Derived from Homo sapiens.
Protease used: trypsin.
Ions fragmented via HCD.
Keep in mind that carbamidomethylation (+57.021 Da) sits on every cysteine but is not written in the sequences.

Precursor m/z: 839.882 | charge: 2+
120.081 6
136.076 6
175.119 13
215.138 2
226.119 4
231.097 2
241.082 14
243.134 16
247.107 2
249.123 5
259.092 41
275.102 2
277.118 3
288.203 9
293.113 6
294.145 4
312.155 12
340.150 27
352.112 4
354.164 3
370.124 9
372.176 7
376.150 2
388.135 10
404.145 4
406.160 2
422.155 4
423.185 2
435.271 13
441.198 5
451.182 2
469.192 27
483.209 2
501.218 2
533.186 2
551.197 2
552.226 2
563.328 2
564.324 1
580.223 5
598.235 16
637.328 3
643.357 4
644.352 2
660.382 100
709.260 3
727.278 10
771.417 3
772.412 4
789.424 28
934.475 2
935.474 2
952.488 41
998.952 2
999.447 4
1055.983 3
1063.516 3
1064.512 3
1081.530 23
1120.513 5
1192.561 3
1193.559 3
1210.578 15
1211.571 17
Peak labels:
ion	m/z
y(1)	175.12
y(2)	288.20
y(3)	435.27
y(4)	563.33
y(5)	660.38
y(6)	789.42
y(7)	952.49
y(8)	1081.53
y(9)	1210.58
b(3)	340.15
b(4)	469.19
b(5)	598.24
b(6)	727.28
y(5)-NH3	643.36
y(6)-H2O	771.42
y(7)-H2O	934.48
y(8)-H2O	1063.52
y(8)-NH3	1064.51
y(9)-H2O	1192.56
b(4)-H2O	451.18
b(5)-H2O	580.22
b(6)-H2O	709.26
a(3)	312.16
a(4)	441.20
int LE-CO	215.14
int PQ	226.12
int EE-CO	231.10
int EE-H2O	241.08
int LE	243.13
int EE	259.09
int EY-H2O	275.10
int EY	293.11
int LEE-H2O	354.16
int EEE-H2O	370.12
int LEE	372.18
int EEE	388.14
int EEY-H2O	404.15
int EEY	422.16
int LEEE	501.22
int EEEY	551.20
imm F	120.08
imm Y	136.08
y(7)-H2O iso1	935.47
y(9)-H2O iso1	1193.56
y(9) iso1	1211.57
Top hit: [Gln->pyro-Glu]-QDLEEEYEPQFLR (prob. 0.99)
Mods: cyclisation to pyroglutamate on the N-terminus; Molecular formula: C75H107N17O27; Monoisotopic mass: 1677.7522 Da